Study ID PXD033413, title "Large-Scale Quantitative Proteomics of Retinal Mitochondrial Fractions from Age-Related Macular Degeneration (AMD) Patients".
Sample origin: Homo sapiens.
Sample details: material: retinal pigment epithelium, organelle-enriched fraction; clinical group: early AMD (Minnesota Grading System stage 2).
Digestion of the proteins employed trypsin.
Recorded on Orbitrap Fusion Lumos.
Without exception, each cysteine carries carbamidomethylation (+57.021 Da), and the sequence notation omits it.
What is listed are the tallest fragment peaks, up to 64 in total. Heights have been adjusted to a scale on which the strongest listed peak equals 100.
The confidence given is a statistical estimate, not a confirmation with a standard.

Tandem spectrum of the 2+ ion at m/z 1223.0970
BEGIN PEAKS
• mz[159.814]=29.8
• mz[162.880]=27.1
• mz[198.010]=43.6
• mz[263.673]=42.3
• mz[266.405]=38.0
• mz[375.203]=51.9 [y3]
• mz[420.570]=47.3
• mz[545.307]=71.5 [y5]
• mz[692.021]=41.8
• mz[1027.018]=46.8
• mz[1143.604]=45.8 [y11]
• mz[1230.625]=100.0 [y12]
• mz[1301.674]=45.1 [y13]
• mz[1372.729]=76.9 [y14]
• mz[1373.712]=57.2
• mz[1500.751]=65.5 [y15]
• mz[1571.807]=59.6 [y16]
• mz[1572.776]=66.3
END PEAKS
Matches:
#1 ELQEM[Oxidation]VQAQAASGEELAVAVAER - 0.90
PTMs: oxidation on M5
Calculated mass: 2444.1853 Da
Precursor mass error: -2.4 ppm
Share of listed intensity explained: 54%
Bond coverage: 8 of 22
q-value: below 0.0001
Taxon: Homo sapiens
Neutral mass: 2444.179 Da